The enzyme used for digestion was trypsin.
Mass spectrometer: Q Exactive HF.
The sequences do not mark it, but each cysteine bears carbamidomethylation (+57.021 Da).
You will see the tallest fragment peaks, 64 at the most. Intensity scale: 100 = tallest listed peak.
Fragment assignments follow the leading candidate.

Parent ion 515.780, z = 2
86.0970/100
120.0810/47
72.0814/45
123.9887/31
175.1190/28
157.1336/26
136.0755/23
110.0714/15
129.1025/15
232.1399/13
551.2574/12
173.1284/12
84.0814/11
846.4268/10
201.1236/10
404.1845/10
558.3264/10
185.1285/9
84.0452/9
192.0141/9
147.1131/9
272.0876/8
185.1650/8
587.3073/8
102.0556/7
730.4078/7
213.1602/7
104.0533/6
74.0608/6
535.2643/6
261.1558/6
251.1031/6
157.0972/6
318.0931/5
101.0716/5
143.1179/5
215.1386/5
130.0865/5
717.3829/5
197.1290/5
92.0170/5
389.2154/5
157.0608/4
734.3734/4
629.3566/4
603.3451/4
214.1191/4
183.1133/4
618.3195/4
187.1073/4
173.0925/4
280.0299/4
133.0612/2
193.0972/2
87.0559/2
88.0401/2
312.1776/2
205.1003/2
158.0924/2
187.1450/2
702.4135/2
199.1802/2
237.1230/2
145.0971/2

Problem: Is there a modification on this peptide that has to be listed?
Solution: No, nothing to report.

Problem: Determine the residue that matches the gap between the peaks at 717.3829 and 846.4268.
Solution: Gap: 129.0439 | Match: glutamate (E) | Residue mass: 129.0426

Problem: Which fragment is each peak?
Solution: 175.1190 -> y1, 389.2154 -> y3, 603.3451 -> y5, 717.3829 -> y6, 846.4268 -> y7, 185.1285 -> b2, 158.0924 -> y1-NH3, 157.1336 -> a2, 72.0814 -> immonium V, 74.0608 -> immonium T, 84.0452 -> immonium E-H2O, 86.0970 -> immonium L/I, 87.0559 -> immonium N, 88.0401 -> immonium D, 102.0556 -> immonium E

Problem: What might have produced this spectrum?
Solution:
1. AIENTLVDR (98%)